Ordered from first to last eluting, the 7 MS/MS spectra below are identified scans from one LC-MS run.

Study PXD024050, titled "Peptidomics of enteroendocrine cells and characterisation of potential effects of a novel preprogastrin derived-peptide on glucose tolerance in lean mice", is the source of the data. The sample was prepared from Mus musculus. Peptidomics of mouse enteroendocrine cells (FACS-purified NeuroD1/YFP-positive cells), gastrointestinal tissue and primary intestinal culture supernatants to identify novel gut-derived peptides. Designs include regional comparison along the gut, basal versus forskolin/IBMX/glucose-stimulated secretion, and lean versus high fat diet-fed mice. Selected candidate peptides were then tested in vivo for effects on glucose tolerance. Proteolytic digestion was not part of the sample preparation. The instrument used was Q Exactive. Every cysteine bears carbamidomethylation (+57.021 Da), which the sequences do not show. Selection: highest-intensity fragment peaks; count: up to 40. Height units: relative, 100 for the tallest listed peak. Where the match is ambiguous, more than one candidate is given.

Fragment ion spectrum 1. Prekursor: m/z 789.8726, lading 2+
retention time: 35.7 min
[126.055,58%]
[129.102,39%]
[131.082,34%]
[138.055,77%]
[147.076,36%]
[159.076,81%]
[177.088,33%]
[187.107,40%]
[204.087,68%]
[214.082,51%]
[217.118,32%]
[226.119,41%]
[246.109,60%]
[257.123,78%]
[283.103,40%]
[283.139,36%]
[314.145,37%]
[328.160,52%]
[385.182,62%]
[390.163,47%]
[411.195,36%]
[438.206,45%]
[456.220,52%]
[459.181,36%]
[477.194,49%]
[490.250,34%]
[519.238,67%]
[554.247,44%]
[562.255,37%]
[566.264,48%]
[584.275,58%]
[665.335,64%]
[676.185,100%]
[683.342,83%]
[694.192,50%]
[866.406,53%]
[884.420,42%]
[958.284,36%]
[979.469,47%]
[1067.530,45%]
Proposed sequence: AAGGAGAQVGGSISSGSSAS (strong, 90%)
Error: +1.6 ppm
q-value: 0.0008
Explained peaks: 159.076 (y2-H2O); 177.088 (y2); 246.109 (y3-H2O); 257.123 (b4); 328.160 (b5); 385.182 (b6); 390.163 (y5-H2O); 438.206 (b7-H2O); 456.220 (b7); 477.194 (y6-H2O); 566.264 (b8-H2O); 584.275 (b8); 665.335 (b9-H2O); 683.342 (b9); 866.406 (b12-H2O); 884.420 (b12)

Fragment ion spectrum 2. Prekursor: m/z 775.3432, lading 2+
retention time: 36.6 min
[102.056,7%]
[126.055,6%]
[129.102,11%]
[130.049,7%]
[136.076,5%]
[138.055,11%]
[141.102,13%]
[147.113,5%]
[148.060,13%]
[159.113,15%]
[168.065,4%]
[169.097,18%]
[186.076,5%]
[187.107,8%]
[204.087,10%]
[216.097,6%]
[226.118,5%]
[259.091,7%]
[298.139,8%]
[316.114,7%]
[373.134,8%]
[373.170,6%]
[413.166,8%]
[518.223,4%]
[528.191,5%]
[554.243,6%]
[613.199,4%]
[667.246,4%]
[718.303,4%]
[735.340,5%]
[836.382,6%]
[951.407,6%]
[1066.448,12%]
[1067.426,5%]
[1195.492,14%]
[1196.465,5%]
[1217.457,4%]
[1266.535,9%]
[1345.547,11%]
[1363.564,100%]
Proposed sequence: SVPAEDDTCNSQVK (very strong, 99%)
Error: -0.5 ppm
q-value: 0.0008
Taxon: Mus musculus
Explained peaks: 102.056 (imm. E); 129.102 (y1-H2O); 147.113 (y1); 159.113 (a2); 169.097 (b2-H2O); 187.107 (b2); 216.097 (internal SQ); 298.139 (internal PAE); 316.114 (internal AED); 413.166 (internal PAED); 528.191 (internal PAEDD); 735.340 (y6); 836.382 (y7); 951.407 (y8); 1066.448 (y9); 1195.492 (y10); 1266.535 (y11); 1345.547 (y12-H2O); 1363.564 (y12)

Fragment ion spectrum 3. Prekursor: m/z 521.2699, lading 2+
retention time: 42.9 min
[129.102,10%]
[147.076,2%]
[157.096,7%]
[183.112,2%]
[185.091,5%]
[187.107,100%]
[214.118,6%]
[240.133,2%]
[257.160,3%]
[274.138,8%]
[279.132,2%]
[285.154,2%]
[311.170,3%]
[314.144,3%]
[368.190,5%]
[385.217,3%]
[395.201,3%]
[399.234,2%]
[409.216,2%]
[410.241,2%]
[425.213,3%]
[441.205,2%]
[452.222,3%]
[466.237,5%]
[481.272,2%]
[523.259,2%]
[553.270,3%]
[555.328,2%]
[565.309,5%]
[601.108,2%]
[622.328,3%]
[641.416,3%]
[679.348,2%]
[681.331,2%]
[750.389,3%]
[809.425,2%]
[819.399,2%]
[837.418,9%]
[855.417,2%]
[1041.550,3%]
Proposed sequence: GVGAGAGLGGASPA (strong, 90%)
Error: +0.2 ppm
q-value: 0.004
Explained peaks: 129.102 (a2); 157.096 (b2); 185.091 (internal SP); 187.107 (y2); 214.118 (b3); 257.160 (a4); 274.138 (y3); 285.154 (b4); 395.201 (b6-H2O); 441.205 (y6-H2O); 452.222 (b7-H2O); 565.309 (b8-H2O); 622.328 (b9-H2O); 679.348 (b10-H2O); 750.389 (b11-H2O); 837.418 (b12-H2O)

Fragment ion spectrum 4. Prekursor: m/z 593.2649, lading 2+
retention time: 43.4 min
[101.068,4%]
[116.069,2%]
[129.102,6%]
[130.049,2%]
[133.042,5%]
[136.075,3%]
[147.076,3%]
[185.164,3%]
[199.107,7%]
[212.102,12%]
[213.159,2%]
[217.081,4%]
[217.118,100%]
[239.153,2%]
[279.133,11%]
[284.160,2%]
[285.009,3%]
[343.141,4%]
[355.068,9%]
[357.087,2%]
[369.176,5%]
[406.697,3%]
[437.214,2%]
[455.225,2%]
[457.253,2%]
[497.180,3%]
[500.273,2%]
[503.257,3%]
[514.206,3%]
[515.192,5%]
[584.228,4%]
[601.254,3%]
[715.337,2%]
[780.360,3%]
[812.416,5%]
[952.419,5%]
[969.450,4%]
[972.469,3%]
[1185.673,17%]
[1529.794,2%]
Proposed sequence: GDPNMGNSPVPT (strong, 90%)
Error: +1.7 ppm
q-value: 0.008
Taxon: Mus musculus
Explained peaks: 199.107 (y2-H2O); 212.102 (internal PN); 217.118 (y2); 284.160 (internal SPV); 343.141 (internal PNM); 497.180 (b5-H2O); 500.273 (y5); 514.206 (internal PNMGN); 515.192 (b5)

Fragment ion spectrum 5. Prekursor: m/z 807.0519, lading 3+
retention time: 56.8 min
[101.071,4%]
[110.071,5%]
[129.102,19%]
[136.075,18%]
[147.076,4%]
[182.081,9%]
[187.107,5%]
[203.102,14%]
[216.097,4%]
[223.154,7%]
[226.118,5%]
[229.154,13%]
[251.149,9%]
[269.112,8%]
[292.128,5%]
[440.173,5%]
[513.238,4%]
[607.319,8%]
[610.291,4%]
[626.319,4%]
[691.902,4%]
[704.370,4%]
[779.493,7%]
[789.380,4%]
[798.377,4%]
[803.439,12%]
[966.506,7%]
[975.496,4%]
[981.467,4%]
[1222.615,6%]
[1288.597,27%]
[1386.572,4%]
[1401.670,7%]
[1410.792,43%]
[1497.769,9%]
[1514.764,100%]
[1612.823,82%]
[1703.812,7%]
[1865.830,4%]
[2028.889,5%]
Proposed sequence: HIPTSAPVYQQPQQQQMTSSY (strong, 90%)
Error: +2.7 ppm
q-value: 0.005
Taxon: Mus musculus
Explained peaks: 101.071 (imm. Q); 110.071 (imm. H); 136.075 (imm. Y); 182.081 (y1); 223.154 (a2); 251.149 (b2); 269.112 (y2); 607.319 (b6); 704.370 (b7); 803.439 (b8); 966.506 (b9); 1222.615 (b11); 1865.830 (y16-H2O)

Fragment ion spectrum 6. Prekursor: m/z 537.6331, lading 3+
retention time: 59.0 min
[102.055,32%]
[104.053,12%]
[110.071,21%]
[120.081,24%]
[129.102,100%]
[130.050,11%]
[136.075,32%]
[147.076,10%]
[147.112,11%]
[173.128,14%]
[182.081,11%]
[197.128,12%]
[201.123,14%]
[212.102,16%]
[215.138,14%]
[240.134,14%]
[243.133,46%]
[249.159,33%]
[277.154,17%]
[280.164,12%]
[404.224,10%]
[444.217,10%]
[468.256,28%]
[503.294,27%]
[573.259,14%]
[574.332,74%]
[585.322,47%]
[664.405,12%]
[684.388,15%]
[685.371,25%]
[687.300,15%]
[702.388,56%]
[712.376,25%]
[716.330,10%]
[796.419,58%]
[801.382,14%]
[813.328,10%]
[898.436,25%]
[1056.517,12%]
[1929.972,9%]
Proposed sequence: KLEVDPNIQAVRTQ (very strong, 99%)
Error: -0.8 ppm
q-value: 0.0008
Taxon: Mus musculus
Explained peaks: 102.055 (imm. E); 130.050 (y1-NH3); 147.076 (y1); 404.224 (y3); 503.294 (y4); 574.332 (y5); 585.322 (b5); 702.388 (y6); 796.419 (b7)

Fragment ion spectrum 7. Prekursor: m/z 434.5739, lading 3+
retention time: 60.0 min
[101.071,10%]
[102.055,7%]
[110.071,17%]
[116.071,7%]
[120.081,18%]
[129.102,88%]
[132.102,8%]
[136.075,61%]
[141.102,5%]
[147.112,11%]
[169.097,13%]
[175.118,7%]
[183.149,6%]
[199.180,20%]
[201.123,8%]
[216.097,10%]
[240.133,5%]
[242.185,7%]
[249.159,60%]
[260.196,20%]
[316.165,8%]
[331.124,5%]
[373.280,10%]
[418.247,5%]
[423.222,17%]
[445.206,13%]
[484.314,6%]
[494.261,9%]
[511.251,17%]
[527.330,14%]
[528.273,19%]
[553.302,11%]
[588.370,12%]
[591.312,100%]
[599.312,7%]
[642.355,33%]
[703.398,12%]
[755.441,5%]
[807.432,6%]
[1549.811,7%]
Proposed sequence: KVGENADSQIKL (very strong, 99%)
Error: +0.9 ppm
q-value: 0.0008
Explained peaks: 101.071 (imm. Q); 102.055 (imm. E); 132.102 (y1); 242.185 (y2-H2O); 260.196 (y2); 373.280 (y3); 484.314 (y4-NH3); 511.251 (b5-NH3); 528.273 (b5); 588.370 (y5); 599.312 (b6); 703.398 (y6)